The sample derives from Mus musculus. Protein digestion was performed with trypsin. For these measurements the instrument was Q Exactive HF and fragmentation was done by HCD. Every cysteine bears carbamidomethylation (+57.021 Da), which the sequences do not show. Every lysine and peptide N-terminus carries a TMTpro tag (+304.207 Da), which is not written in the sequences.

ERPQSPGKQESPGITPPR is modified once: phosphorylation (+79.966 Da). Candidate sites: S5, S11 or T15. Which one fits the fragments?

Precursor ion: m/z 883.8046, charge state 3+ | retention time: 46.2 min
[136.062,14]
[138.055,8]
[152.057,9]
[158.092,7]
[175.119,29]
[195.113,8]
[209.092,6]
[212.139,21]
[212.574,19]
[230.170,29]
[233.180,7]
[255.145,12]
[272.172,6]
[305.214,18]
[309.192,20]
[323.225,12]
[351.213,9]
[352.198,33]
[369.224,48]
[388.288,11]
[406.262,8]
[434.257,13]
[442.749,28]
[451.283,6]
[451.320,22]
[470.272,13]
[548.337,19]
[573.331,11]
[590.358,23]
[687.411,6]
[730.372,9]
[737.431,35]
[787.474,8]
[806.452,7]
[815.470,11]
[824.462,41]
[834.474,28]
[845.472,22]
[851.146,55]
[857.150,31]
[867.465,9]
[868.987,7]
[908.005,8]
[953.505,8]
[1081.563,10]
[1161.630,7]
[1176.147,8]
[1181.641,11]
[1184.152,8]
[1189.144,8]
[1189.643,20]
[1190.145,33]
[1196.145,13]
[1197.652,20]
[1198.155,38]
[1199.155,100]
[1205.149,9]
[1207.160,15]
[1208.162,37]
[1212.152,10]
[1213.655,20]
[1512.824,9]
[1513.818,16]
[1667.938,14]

It is S5, and not S11, that fits y8 at 824.462, y13^2 at 834.474 and y13 at 1667.938. Looking at y7 at 737.431, y8 at 824.462 and y13^2 at 834.474, the match is with S5, not with T15. The site turns out to be S5: ERPQS(+79.97)PGKQESPGITPPR.

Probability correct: 99%
Fragment matches: {"y1-NH3": 158.092, "y1": 175.119, "internal PP": 195.113, "y2-NH3": 255.145, "y2": 272.172, "tag ion": 305.214, "y3-H2O": 351.213, "y3-NH3": 352.198, "y3": 369.224, "a1": 406.262, "b1": 434.257, "b5-H3PO4^2": 442.749, "y4": 470.272, "b2-NH3": 573.331, "b2": 590.358, "b3": 687.411, "y7": 737.431, "a4": 787.474, "y8-H2O": 806.452, "b4": 815.470, "y8": 824.462, "y13^2": 834.474, "p-H3PO4^3": 851.146, "y14-H3PO4^2": 868.987, "b11-H3PO4^2": 908.005, "y9": 953.505, "y10": 1081.563, "y13": 1667.938}